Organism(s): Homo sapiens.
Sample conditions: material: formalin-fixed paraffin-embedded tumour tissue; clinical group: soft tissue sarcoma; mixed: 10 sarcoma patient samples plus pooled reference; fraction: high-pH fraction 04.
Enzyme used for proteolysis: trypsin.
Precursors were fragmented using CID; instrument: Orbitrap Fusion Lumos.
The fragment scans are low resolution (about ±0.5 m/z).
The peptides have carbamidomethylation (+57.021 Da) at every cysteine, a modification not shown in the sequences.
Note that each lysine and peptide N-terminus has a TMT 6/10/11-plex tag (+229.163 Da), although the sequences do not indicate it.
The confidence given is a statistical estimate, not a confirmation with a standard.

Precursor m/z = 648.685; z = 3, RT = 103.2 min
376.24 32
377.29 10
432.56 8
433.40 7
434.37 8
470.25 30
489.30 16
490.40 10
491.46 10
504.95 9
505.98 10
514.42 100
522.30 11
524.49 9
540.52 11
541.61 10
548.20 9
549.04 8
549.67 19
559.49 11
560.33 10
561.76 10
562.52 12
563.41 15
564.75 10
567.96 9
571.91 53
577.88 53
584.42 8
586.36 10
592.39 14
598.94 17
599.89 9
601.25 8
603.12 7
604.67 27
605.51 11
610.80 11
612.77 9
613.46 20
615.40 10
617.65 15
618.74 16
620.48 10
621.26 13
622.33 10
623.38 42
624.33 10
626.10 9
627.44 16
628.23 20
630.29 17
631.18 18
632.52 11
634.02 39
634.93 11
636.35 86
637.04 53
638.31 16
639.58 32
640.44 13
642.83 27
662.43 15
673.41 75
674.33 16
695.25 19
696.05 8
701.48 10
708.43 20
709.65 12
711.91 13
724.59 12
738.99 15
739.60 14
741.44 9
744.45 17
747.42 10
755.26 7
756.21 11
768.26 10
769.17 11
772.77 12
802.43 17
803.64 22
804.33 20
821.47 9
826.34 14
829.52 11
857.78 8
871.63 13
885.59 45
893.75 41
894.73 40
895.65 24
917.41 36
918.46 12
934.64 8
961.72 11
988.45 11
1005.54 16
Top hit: GLGTDEDAIISVLAYR and a sodium ion in place of a proton (+21.982 Da), position not fixed by the fragments - 90%
Annotation: 522.30 = y4, 621.26 = y5, 708.43 = y6, 821.47 = y7, 934.64 = y8, 1005.54 = y9, 571.91 = y10^2+, 636.35 = y11^2+, 744.45 = y13^2+, 829.52 = y15^2+, 673.41 = b5, 802.43 = b6, 505.98 = b8^2+, 562.52 = b9^2+, 662.43 = b11^2+, 711.91 = b12^2+, 885.59 = b15^2+, 674.33 = b5 isotope